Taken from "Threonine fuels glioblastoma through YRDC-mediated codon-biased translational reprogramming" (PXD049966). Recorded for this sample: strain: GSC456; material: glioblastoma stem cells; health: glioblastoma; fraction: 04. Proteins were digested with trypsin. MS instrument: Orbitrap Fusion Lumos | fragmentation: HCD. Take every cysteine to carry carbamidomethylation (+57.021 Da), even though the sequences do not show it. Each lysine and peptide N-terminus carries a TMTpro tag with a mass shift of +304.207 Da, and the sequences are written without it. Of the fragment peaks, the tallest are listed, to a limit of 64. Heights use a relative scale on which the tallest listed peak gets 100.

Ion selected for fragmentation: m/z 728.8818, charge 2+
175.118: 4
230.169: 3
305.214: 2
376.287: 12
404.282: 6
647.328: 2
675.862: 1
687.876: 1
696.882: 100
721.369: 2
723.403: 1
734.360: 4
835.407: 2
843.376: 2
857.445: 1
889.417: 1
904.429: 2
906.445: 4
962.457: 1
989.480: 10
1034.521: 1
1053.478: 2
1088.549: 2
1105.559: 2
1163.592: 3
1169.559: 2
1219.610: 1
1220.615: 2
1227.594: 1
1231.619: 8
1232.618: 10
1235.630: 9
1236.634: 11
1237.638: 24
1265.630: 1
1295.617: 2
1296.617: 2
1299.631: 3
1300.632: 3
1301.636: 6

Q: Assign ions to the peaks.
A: 175.118 [y1 +R], 647.328 [y6], 734.360 [y7 +S], 835.407 [y8 +T], 906.445 [y9 +A], 1053.478 [y10 +M[Oxidation]], 404.282 [b1 +V], 723.403 [b4 +M[Oxidation]AT], 1169.559 [b9], 889.417 [y9-NH3], 989.480 [y10-CH4SO], 1034.521 [b8-CH4SO], 1105.559 [b9-CH4SO], 376.287 [a1], 696.882 [precursor-CH4SO++], 305.214 [cleaved tag]

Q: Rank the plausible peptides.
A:
1. VM[Oxidation]ATSGCAAIR [confident]

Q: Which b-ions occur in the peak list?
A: b1, b4 and b9.

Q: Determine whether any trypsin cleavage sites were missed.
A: It has none.

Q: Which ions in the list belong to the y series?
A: y1, y6, y7, y8, y9 and y10.